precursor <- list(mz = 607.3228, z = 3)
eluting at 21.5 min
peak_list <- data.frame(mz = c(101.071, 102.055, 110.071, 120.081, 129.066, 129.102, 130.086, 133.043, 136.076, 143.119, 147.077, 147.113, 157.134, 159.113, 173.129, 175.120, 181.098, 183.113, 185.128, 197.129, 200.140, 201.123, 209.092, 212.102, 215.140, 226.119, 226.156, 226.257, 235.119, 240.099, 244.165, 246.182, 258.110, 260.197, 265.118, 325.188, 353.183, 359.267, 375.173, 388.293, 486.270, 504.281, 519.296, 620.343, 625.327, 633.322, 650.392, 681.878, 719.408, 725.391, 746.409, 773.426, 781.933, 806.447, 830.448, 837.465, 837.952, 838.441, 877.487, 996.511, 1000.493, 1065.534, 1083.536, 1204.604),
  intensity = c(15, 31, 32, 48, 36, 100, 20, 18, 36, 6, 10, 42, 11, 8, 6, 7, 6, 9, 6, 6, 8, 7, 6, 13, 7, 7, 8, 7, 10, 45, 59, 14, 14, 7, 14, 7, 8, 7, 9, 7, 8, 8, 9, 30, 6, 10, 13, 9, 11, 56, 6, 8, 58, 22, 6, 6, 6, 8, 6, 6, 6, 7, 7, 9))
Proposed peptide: EQLSLRESASVTC[Carbamidomethyl]LVK (firm)
PTMs: carbamidomethylation on C13
Formula: C76H134N22O27S
Bonds covered: 12 of 15
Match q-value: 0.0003
Neutral mass: 1818.947 Da
Interpreted peaks:
101.071 → immonium Q
102.055 → a1
129.102 → y1-H2O
130.086 → y1-NH3
133.043 → immonium C(cam)
147.113 → y1
173.129 → internal LS-CO
183.113 → internal LS-H2O
201.123 → internal LS
240.099 → b2-H2O
246.182 → y2
258.110 → b2
353.183 → b3-H2O
359.267 → y3
375.173 → internal TC[Carbamidomethyl]L
486.270 → internal SLRE
519.296 → y4
620.343 → y5
625.327 → y11(2+)
681.878 → y12(2+)
719.408 → y6
725.391 → y13(2+)
773.426 → y14-NH3(2+)
781.933 → y14(2+)
806.447 → y7
837.465 → y15-NH3(2+)
838.441 → b7-H2O
877.487 → y8
996.511 → b9-H2O
1083.536 → b10-H2O

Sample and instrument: Peptides were produced with trypsin as the protease. Mass spectrometer used: Orbitrap Exploris 480.